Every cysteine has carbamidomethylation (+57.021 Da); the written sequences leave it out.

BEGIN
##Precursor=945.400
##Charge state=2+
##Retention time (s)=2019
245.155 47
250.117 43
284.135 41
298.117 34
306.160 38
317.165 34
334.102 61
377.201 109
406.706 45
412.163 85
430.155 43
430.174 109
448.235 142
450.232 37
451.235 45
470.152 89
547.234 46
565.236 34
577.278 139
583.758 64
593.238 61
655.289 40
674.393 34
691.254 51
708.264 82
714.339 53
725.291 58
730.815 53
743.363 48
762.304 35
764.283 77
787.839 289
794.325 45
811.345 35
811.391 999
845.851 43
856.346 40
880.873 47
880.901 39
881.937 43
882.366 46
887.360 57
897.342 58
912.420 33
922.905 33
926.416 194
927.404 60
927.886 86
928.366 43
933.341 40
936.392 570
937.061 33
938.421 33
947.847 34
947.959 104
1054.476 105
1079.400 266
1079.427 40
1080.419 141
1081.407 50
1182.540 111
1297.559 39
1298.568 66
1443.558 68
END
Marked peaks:
y2 +MR 306.16
y3 +A 377.20
y4 +A 448.24
y5 +E 577.28
y6 +H 714.34
y7 +P 811.39
y8 +D 926.42
y9 +Q 1054.48
y10 +Q 1182.54
y11 +D 1297.56
y12^2 +Y 730.82
y13^2 +N 787.84
y14^2 +W 880.87
b3 +EWN 430.17
b4 +Y 593.24
b5 +D 708.26
b8 +QQD 1079.40
b2-H2O 298.12
b3-H2O 412.16
prec-H2O^2 936.39
Top candidate: EWNYDQQDPHEAAMR (confident, 99%)
Modified residues: none
Theoretical neutral mass: 1888.7799 Da
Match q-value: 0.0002
Stretches of unproven order: M14-R15

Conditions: The analysed material came from Adineta vaga. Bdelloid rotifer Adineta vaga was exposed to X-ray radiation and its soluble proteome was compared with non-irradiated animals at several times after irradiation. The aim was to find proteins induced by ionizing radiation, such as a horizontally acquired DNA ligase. Sample details: material: whole animal soluble protein extract. The proteins had been digested by trypsin. The data come from timsTOF Pro.